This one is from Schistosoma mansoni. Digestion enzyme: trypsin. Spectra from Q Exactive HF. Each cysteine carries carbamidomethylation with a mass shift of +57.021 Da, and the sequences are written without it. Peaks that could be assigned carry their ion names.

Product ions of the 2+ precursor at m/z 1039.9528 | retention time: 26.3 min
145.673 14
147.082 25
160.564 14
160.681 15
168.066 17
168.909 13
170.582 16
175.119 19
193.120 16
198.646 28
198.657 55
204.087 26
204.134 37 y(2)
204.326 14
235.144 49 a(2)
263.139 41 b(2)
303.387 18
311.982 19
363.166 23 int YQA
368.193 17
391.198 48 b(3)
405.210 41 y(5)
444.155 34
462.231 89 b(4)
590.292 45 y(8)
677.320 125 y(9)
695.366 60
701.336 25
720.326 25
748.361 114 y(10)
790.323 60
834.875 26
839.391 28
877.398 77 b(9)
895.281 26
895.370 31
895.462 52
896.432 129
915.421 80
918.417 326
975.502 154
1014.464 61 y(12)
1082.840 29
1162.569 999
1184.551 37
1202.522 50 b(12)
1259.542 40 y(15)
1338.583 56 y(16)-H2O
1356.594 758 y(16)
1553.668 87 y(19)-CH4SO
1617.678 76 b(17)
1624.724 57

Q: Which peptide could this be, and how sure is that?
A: VYQAGGM[Oxidation]PGGMHEASGAGGGSGK
How sure: confident, 99%
Not ruled out: none close

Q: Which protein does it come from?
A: Heat shock 70 kDa protein homolog (P08418), residues 607 to 629; the same sequence is also encoded elsewhere (other genes: 3).

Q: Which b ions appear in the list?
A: b2, b3, b4, b9, b12 and b17.

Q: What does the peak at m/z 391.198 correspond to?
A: Peak at m/z 391.198, assigned b(3): the first 3 residues (VYQ), charge 1+.